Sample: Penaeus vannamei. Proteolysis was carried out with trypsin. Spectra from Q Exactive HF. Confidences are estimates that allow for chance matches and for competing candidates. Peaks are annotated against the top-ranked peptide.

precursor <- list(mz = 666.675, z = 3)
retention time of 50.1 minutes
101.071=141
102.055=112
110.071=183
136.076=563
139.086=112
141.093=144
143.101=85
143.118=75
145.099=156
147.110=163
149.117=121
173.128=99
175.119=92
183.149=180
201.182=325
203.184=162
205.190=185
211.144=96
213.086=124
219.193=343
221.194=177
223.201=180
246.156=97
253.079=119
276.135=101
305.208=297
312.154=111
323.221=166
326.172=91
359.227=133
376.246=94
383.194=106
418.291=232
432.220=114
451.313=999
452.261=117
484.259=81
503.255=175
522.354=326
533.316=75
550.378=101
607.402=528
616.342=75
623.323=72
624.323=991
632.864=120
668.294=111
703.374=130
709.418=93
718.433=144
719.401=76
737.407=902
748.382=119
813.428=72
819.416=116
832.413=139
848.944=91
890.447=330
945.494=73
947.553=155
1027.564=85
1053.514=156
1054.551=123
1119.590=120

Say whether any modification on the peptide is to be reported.
Yes. Reportable: an iTRAQ 8-plex tag on the N-terminus.

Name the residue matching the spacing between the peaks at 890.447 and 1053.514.
Taking the difference yields 163.067, in agreement with tyrosine (Y), residue mass 163.063.

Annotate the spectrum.
246.156 is y2 +RA, 432.220 is y4 +AD, 503.255 is y5 +A, 616.342 is y6 +L, 703.374 is y7 +S, 832.413 is y8 +E, 945.494 is y9 +L, 376.246 is b1 +[iTRAQ8plex]-A, 748.382 is b4 +EQD, 819.416 is b5 +A, 890.447 is b6 +A, 1053.514 is b7 +Y, 101.071 is imm Q, 102.055 is imm E, 136.076 is imm Y

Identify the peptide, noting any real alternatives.
[iTRAQ8plex]-AEQDAAYLESLAADRA
Estimated probability: 99%